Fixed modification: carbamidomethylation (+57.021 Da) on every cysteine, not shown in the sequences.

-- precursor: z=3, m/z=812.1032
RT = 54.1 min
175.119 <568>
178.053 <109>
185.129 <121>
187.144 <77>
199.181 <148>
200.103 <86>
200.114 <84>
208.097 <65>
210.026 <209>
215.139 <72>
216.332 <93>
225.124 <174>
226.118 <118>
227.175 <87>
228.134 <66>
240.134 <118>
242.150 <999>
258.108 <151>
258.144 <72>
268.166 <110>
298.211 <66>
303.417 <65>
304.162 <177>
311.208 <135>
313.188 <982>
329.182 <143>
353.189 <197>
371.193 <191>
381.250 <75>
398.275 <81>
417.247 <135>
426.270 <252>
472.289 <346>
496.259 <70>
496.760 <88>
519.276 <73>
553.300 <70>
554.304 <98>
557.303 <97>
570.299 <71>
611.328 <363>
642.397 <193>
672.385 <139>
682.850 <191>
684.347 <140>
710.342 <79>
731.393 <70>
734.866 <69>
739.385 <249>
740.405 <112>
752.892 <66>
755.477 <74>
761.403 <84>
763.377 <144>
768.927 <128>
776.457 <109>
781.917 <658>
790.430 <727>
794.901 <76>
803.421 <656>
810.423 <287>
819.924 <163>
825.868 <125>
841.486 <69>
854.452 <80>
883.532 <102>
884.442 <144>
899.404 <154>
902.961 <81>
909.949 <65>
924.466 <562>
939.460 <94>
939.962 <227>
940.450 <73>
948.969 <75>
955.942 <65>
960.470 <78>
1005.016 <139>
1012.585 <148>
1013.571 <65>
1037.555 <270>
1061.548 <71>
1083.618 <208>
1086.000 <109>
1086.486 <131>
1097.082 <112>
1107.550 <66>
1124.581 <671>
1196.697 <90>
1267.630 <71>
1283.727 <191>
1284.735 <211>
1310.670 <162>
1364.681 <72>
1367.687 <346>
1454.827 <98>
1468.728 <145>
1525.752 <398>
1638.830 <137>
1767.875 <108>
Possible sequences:
1. IQALLQELGTGWSLNAQGHIER (99%)
Modifications: none; Formula: C107H172N32O33; Calculated mass: 2433.2765 Da; Precursor error: +4.6 ppm; Share of listed intensity explained: 55%; Bonds covered: 19 of 21; From protein: Putative pterin-4-alpha-carbinolamine dehydratase (NITINOP_1440, A0A0S4KRP0); Order not fixed by the main ion series: I1-Q2, L5-Q6
Ions assigned:
- y1, 175.119
- AL internal, 185.129
- LL-CO internal, 199.181
- QA internal, 200.103
- b2-NH3, 225.124
- LL internal, 227.175
- LN internal, 228.134
- b2, 242.150
- QE internal, 258.108
- ALL internal, 298.211
- y2, 304.162
- b3, 313.188
- LGTG internal, 329.182
- LQE internal, 371.193
- a4, 398.275
- y3, 417.247
- b4, 426.270
- y9 2+, 519.276
- y4, 554.304
- y5, 611.328
- y12 2+, 684.347
- y13 2+, 734.866
- y6, 739.385
- y14 2+, 763.377
- y7, 810.423
- y15 2+, 819.924
- y16 2+, 884.442
- y8, 924.466
- y17-H2O 2+, 939.460
- y17-NH3 2+, 939.962
- y18 2+, 1005.016
- y9, 1037.555
- y19 2+, 1061.548
- y20 2+, 1097.082
- y10-NH3, 1107.550
- y10, 1124.581
- y11, 1310.670
- y12, 1367.687
- y13, 1468.728
- y14, 1525.752
- y15, 1638.830
- y16, 1767.875

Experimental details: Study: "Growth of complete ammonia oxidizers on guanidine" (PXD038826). Sample origin: Candidatus Nitrospira inopinata. Cleaved with trypsin. Fragmentation: HCD; instrument: Q Exactive HF.